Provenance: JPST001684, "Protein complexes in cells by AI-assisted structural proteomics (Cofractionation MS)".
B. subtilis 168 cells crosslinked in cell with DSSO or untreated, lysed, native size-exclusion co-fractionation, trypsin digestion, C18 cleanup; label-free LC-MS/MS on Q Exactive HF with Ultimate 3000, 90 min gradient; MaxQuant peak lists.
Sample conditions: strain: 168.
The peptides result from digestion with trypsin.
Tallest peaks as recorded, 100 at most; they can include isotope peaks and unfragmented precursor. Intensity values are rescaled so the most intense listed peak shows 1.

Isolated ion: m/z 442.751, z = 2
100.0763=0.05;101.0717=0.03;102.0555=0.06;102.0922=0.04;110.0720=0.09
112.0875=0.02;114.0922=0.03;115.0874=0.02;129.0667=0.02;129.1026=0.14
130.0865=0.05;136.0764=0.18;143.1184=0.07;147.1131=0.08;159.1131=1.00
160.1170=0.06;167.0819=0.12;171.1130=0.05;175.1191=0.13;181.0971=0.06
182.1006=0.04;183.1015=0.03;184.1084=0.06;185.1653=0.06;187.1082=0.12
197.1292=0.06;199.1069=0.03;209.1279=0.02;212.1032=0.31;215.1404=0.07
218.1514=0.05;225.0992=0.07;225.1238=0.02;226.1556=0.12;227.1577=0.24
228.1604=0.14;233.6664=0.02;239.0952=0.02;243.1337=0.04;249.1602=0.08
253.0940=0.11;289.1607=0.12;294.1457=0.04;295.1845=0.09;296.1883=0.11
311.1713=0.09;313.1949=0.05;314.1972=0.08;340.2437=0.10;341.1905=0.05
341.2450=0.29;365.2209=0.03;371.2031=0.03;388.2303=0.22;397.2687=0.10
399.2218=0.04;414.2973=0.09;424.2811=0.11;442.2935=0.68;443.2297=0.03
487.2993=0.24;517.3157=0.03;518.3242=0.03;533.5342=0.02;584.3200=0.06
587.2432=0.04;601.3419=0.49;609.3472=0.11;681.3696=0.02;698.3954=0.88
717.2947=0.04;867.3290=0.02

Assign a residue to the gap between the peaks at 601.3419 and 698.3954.
Measured gap 97.0535 versus residue mass 97.0528: a match to proline (P).

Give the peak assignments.
y1 +R 175.1191 | y2 +N 289.1607 | y3 +V 388.2303 | y4 +V 487.2993 | y5 +N 601.3419 | y6 +P 698.3954 | b2 +SV 187.1082 | y3-NH3 371.2031 | y5-NH3 584.3200 | y6-NH3 681.3696 | y6-NH3(2+) 341.1905 | a2 159.1131 | internal PN-CO 184.1084 | internal VP 197.1292 | internal PN 212.1032 | internal VPN 311.1713 | imm(R-NH3) 112.0875 | a2 iso1 160.1170

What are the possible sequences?
SVPNVVNR - 99%

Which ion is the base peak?
The signal at m/z 159.1131 corresponds to a2, namely the first 2 residues (SV), charge 1+, minus CO.

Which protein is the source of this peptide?
Transketolase (tkt, P45694), residues 653 to 660.

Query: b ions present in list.
b2.

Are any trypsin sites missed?
Zero missed sites.